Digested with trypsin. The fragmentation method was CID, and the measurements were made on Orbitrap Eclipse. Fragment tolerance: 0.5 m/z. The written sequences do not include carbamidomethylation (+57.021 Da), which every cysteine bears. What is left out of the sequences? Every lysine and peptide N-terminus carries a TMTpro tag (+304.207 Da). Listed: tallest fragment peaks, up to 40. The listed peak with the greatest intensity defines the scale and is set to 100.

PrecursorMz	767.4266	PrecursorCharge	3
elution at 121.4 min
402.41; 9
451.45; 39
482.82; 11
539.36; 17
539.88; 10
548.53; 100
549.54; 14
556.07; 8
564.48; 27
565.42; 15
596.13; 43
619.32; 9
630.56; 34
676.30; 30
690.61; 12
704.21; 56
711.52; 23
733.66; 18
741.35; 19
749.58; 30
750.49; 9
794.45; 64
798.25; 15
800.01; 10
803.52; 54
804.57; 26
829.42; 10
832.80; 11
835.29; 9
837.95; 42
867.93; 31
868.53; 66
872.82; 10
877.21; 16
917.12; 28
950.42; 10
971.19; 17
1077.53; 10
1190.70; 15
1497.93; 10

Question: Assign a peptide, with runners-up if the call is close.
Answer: DNMSVILICFPSAPK
Match probability: 99%

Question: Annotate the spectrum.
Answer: 402.41 y5 2+ | 451.45 y1 | 482.82 b6 2+ | 539.36 b7 2+ | 548.53 y2 | 549.54 y2 iso1 | 556.07 y7 2+ | 596.13 b8 2+ | 619.32 y3 | 676.30 b9 2+ | 749.58 b10 2+ | 798.25 b11 2+ | 803.52 y5 | 804.57 y5 iso1 | 867.93 b13-H2O 2+ | 877.21 b13 2+ | 950.42 y6 | 1077.53 b7 | 1190.70 b8 | 1497.93 b10

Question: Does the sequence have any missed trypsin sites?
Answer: Zero.

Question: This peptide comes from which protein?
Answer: Protein phosphatase 1A (Ppm1a, P49443), residues 282 to 296.

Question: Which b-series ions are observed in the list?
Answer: b6, b7, b8, b9, b10, b11 and b13.

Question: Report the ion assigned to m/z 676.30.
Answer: m/z 676.30 is due to b9 2+, that is, the first 9 residues (DNMSVILIC), charge 2+.